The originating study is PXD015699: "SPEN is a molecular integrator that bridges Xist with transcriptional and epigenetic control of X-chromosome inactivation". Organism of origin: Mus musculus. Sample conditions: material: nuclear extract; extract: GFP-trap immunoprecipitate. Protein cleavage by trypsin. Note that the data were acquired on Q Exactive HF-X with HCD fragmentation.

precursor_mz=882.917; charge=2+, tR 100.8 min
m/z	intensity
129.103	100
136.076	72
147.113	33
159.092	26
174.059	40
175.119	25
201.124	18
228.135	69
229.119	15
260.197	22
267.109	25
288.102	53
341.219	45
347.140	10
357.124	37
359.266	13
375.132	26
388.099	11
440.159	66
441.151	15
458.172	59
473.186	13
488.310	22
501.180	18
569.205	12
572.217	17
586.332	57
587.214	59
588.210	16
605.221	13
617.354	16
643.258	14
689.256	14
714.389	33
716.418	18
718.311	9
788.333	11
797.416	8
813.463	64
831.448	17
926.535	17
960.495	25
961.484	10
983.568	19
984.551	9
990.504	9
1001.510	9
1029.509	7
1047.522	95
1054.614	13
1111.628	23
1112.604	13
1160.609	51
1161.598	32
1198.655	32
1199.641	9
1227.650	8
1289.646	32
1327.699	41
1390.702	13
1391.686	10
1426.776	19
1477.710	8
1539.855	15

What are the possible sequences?
(ac)-MNSTEISEDVEEVLK [0.99]

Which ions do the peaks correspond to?
147.113	y1
260.197	y2
359.266	y3
488.310	y4
617.354	y5
716.418	y6
831.448	y7
960.495	y8
1047.522	y9
1160.609	y10
1289.646	y11
1390.702	y12
174.059	b1
288.102	b2
375.132	b3
605.221	b5
718.311	b6
129.103	y1-H2O
1029.509	y9-H2O
357.124	b3-H2O
458.172	b4-H2O
587.214	b5-H2O
347.140	a3
473.186	internal EDVE

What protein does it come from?
BEN domain-containing protein 3 (Bend3, Q6PAL0), residues 1 to 15.